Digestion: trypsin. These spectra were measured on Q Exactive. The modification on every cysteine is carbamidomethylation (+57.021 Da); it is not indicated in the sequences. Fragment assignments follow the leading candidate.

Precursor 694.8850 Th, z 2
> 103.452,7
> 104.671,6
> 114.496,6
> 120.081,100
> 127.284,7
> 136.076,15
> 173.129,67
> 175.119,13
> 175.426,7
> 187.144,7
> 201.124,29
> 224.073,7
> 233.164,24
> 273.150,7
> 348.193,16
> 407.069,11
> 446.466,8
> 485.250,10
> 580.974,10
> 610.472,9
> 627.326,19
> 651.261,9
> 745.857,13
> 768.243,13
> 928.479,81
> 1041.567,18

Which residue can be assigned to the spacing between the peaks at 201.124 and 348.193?
Peak-to-peak difference 147.069; matches phenylalanine (F), residue mass 147.068.

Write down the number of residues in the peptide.
The peptide has 12 residues.

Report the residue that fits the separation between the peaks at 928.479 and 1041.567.
Observed 113.088, residue mass 113.084, matched to leucine or isoleucine (L/I).

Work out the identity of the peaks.
120.081 → Imm-F
136.076 → Imm-Y
173.129 → a2
175.119 → y1
201.124 → b2
348.193 → b3
485.250 → y3
627.326 → y5
928.479 → y8
1041.567 → y9

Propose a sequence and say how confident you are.
SLFLSTLAAYFR (0.99)

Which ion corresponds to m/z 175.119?
That's y1 at m/z 175.119, in other words the last residue (R), charge 1+.

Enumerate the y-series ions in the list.
y1, y3, y5, y8 and y9.

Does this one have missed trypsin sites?
No, none.

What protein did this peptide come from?
ATPase AAA (TPE_0958, S6A898, Treponema pedis), residues 58 to 69 (shared; other genes: 1).